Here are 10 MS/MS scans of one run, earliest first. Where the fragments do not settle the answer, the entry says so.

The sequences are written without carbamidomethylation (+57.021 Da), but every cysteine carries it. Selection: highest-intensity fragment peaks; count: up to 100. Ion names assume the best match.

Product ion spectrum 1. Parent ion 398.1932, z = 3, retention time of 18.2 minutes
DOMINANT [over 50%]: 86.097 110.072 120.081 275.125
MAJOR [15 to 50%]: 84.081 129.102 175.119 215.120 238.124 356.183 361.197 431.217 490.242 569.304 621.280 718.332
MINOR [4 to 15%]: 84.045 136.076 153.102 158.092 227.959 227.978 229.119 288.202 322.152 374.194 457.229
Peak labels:
175.119: y1
361.197: y2
490.242: y3
621.280: y4
718.332: y5
275.125: b2
374.194: b3
238.124: b4 2+
158.092: y1-NH3
356.183: b3-H2O
457.229: b4-H2O
229.119: b4-H2O 2+
84.045: immonium E-H2O
110.072: immonium H
Best hit: HHVTPMEWR
P(correct): 0.99
Elemental formula: C53H77N17O13S
Monoisotopic mass: 1191.5607 Da
Residues the ladder does not order: none

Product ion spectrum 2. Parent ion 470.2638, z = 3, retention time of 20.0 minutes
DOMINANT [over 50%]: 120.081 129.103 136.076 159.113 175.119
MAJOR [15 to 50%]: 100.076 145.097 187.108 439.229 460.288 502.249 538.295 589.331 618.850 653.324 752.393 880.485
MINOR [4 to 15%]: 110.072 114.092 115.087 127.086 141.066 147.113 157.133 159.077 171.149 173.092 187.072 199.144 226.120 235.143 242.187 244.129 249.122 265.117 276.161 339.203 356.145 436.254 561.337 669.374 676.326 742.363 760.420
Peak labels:
175.119: y1
439.229: y3
538.295: y4
653.324: y5
752.393: y6
880.485: y7
561.337: y9 2+
618.850: y10 2+
669.374: y11 2+
173.092: b2
145.097: a2
242.187: int(KL)
244.129: int(DK)
265.117: int(TY)
136.076: immonium Y
Best hit: ATDKLKVDVTYR
P(correct): 0.99
Elemental formula: C62H105N17O20
Monoisotopic mass: 1407.7722 Da
Residues the ladder does not order: K4-L5, T10-Y11

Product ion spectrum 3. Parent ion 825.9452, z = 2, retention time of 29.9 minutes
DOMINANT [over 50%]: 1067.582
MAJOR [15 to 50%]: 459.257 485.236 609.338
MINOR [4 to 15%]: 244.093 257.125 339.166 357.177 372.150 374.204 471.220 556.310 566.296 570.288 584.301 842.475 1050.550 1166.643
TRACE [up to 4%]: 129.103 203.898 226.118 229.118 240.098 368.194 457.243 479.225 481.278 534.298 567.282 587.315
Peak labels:
459.257: y4
587.315: y5
842.475: y8
1067.582: y11
534.298: y11 2+
1166.643: y12
229.118: b2
357.177: b3
485.236: b4
584.301: b5
129.103: y1-H2O
570.288: y5-NH3
1050.550: y11-NH3
339.166: b3-H2O
566.296: b5-H2O
567.282: b5-NH3
457.243: a4
556.310: a5
226.118: int(QP)
244.093: int(DQ)
257.125: int(QQ)
368.194: int(PGAAA)
372.150: int(DQQ)
471.220: int(DQQV)
481.278: int(PGAAAL)
Best hit: LDQQVPGAAALQPTNK
P(correct): 0.90
Elemental formula: C71H119N21O24
Monoisotopic mass: 1649.8737 Da
Residues the ladder does not order: L1-D2, P6-A8, A9-L11, P13-K16

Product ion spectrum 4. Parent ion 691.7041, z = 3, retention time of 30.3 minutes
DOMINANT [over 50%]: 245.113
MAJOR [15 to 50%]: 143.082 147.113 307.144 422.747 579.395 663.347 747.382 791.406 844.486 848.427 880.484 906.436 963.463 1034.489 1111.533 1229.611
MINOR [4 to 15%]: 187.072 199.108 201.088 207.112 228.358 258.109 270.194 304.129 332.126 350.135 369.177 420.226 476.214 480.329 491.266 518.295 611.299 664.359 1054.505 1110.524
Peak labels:
147.113: y1
518.295: y6
844.486: y9
422.747: y9 2+
270.194: b2
480.329: b4
579.395: b5
880.484: b8
1229.611: b11
350.135: int(DYA)
611.299: int(PIVADD)
Best hit: RIPIVADDYADPTKGSGAVK
P(correct): 0.90
Elemental formula: C91H149N25O30
Monoisotopic mass: 2072.0902 Da
Residues the ladder does not order: R1-I2, P3-I4, A6-D8, Y9-D11, P12-K14, G15-V19

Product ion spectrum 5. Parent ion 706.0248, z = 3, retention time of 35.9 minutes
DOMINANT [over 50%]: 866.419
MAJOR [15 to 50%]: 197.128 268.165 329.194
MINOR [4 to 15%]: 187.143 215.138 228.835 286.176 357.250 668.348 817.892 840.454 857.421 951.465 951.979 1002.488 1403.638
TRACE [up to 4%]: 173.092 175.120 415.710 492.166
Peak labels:
175.120: y1
329.194: y3
415.710: y7 2+
817.892: y15 2+
866.419: y16 2+
951.465: y18 2+
215.138: b2
286.176: b3
857.421: y16-H2O 2+
197.128: b2-H2O
268.165: b3-H2O
187.143: a2
173.092: int(TA)
Best hit: ITAVPGGEIYAVDTREDGPR
P(correct): 0.90
Elemental formula: C91H146N26O32
Monoisotopic mass: 2115.0596 Da
Residues the ladder does not order: I1-T2, G6-D13, T14-D17, G18-P19

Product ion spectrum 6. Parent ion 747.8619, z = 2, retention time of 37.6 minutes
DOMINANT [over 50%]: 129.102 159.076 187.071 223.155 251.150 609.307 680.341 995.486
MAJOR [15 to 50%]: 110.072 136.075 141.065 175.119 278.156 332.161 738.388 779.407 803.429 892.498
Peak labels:
278.156: y2
609.307: y5
680.341: y6
779.407: y7
892.498: y8
187.071: b2
129.102: y1-H2O
332.161: y3-NH3
159.076: a2
136.075: immonium Y
Best hit: GEESAELVAPYAMK
P(correct): 0.90
Elemental formula: C65H103N15O23S
Monoisotopic mass: 1493.7072 Da
Residues the ladder does not order: G1-E2, E3-E6, P10-A12, M13-K14

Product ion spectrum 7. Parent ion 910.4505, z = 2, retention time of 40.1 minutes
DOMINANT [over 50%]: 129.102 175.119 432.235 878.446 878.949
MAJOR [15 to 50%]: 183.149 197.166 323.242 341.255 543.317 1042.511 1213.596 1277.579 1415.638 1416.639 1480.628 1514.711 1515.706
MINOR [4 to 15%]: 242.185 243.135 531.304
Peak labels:
175.119: y1
432.235: y3
531.304: y4
1277.579: y11
242.185: b2
341.255: b3
543.317: b5
1415.638: y13-CH4SO
1514.711: y14-CH4SO
323.242: b3-H2O
878.446: precursor-CH4SO 2+
878.949: precursor-CH4SO 2+ iso1
1416.639: y13-CH4SO iso1
1515.706: y14-CH4SO iso1
Best hit: KIVSDGNGM(+15.99)NAWVAWR
P(correct): 0.90
Elemental formula: C80H122N24O23S
Monoisotopic mass: 1818.8835 Da
Residues the ladder does not order: K1-I2, S4-D5, G6-W12, A14-W15

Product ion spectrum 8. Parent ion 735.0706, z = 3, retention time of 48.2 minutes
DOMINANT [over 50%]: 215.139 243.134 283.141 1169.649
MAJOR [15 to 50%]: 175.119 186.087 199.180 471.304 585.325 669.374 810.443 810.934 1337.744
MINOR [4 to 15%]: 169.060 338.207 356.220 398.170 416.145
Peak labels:
175.119: y1
471.304: y4
1169.649: y11
585.325: y11 2+
1337.744: y13
669.374: y13 2+
810.443: y16 2+
243.134: b2
356.220: b3
338.207: b3-H2O
215.139: a2
186.087: int(AN)
283.141: int(PAN)
398.170: int(DPAN)
Best hit: EIIIDPANPAPCAGSLIPAKR
P(correct): 0.90
Elemental formula: C97H163N27O29S
Monoisotopic mass: 2202.1831 Da
Residues the ladder does not order: E1-I2, I4-D5, P6-N8, P9-A10, P11-I17, P18-K20

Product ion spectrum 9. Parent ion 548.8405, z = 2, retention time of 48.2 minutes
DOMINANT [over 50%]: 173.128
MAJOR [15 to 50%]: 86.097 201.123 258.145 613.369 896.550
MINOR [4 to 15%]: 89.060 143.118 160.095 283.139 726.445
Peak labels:
613.369: y6
726.445: y7
896.550: y9
201.123: b2
258.145: b3
173.128: a2
283.139: int(PNA)
86.097: immonium L/I
Best hit: SIGLLPNALAK
P(correct): 0.90
Elemental formula: C50H89N13O14
Monoisotopic mass: 1095.6652 Da
Residues the ladder does not order: S1-I2, P6-K11

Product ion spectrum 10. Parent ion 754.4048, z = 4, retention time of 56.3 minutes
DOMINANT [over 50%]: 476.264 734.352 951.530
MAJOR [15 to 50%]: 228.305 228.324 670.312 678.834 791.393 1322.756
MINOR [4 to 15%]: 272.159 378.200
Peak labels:
378.200: y7 2+
951.530: y9
476.264: y9 2+
670.312: b13 2+
734.352: b14 2+
272.159: y3-NH3
Best hit: SPYLQAVHAEGGEQLIGTIVPVHIESAAK
P(correct): 0.60

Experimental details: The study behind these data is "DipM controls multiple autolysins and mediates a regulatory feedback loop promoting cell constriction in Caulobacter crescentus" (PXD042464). The material is from Caulobacter vibrioides. The sample: strain: NA1000 derivative; material: cells; extract: anti-FLAG co-immunoprecipitation after formaldehyde crosslinking. Protease: trypsin. These are HCD spectra acquired on Q Exactive Plus.